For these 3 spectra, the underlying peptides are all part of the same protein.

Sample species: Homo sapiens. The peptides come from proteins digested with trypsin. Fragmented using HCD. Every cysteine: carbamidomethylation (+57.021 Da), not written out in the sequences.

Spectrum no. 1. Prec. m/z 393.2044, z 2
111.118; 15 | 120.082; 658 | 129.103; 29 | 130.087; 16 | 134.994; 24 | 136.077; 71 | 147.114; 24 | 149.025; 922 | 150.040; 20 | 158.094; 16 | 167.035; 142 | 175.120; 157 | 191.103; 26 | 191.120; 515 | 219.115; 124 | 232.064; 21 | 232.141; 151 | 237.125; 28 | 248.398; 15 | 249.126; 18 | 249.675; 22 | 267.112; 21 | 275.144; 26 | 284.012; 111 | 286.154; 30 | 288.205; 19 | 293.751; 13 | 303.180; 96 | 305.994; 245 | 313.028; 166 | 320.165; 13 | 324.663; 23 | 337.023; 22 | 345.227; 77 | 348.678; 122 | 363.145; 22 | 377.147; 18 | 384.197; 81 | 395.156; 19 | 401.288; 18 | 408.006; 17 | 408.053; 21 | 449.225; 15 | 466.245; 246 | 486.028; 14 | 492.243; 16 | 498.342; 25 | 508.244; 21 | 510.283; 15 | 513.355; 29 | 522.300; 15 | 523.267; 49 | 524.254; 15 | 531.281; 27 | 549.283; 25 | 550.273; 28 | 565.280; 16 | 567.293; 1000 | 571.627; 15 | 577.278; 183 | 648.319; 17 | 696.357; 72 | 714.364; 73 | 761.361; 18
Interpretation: AFTYQR
Match confidence: confident
Peak assignments:
| m/z | ion |
|---|---|
| 120.082 | imm F |
| 136.077 | imm Y |
| 158.094 | y1-NH3 |
| 175.120 | y1 |
| 191.120 | a2 |
| 219.115 | b2 |
| 249.126 | internal FT |
| 275.144 | y4-H2O 2+ |
| 286.154 | y2-NH3 |
| 303.180 | y2 |
| 320.165 | b3 |
| 348.678 | y5-H2O 2+ |
| 384.197 | precursor-H2O 2+ |
| 466.245 | y3 |
| 549.283 | y4-H2O |
| 567.293 | y4 |
| 696.357 | y5-H2O |
| 714.364 | y5 |

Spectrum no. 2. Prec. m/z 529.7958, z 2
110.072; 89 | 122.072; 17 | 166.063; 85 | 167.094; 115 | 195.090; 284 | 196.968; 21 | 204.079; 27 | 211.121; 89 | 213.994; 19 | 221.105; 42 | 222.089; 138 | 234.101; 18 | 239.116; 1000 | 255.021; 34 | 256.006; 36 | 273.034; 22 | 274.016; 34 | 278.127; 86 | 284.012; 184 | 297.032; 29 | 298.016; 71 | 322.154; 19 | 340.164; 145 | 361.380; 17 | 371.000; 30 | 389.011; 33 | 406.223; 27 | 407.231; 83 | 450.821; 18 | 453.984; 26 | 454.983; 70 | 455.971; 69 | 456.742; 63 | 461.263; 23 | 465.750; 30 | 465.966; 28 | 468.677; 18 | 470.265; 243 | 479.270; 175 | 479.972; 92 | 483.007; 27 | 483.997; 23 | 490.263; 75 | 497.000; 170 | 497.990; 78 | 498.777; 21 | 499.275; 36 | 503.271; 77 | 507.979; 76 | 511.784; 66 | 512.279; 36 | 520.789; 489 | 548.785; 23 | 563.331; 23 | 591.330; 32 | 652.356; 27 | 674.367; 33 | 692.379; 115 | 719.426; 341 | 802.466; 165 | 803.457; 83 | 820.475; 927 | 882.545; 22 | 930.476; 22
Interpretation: THTGVRPYK
Match confidence: confident
Peak assignments:
| m/z | ion |
|---|---|
| 110.072 | imm H |
| 211.121 | a2 |
| 221.105 | b2-H2O |
| 239.116 | b2 |
| 322.154 | b3-H2O |
| 340.164 | b3 |
| 407.231 | y3 |
| 456.742 | b8 2+ |
| 470.265 | y8-H2O 2+ |
| 479.270 | y8 2+ |
| 520.789 | precursor-H2O 2+ |
| 563.331 | y4 |
| 652.356 | b6 |
| 719.426 | y6 |
| 802.466 | y7-H2O |
| 803.457 | y7-NH3 |
| 820.475 | y7 |

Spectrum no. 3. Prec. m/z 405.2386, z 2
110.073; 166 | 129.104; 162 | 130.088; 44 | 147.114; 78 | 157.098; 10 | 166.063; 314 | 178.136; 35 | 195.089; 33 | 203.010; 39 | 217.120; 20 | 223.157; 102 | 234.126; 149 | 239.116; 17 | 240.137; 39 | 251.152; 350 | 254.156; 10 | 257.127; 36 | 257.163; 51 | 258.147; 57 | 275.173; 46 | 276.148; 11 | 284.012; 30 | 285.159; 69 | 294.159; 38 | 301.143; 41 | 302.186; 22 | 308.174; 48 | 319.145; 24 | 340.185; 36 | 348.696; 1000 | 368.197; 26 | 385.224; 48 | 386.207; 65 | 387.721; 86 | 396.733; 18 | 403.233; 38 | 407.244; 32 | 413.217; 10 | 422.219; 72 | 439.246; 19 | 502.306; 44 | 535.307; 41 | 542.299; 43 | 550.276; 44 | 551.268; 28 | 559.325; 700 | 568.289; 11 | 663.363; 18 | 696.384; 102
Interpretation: IHGVQQK
Match confidence: confident
Peak assignments:
| m/z | ion |
|---|---|
| 110.073 | imm H |
| 129.104 | y1-H2O |
| 130.088 | y1-NH3 |
| 147.114 | y1 |
| 157.098 | internal GV |
| 195.089 | internal HG |
| 223.157 | a2 |
| 251.152 | b2 |
| 257.127 | internal QQ |
| 257.163 | y2-H2O |
| 258.147 | y2-NH3 |
| 275.173 | y2 |
| 285.159 | internal GVQ |
| 294.159 | internal HGV |
| 308.174 | b3 |
| 340.185 | y6-NH3 2+ |
| 348.696 | y6 2+ |
| 385.224 | y3-H2O |
| 386.207 | y3-NH3 |
| 403.233 | y3 |
| 407.244 | b4 |
| 413.217 | internal GVQQ |
| 422.219 | internal HGVQ |
| 502.306 | y4 |
| 535.307 | b5 |
| 542.299 | y5-NH3 |
| 559.325 | y5 |
| 663.363 | b6 |
| 696.384 | y6 |

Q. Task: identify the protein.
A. Putative transcription factor Ovo-like 1 (OVOL1, O14753).

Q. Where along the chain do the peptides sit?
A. AFTYQR (126-131), THTGVRPYK (167-175), IHGVQQK (196-202).

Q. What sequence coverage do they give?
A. 22 of the 267 residues, or 8%.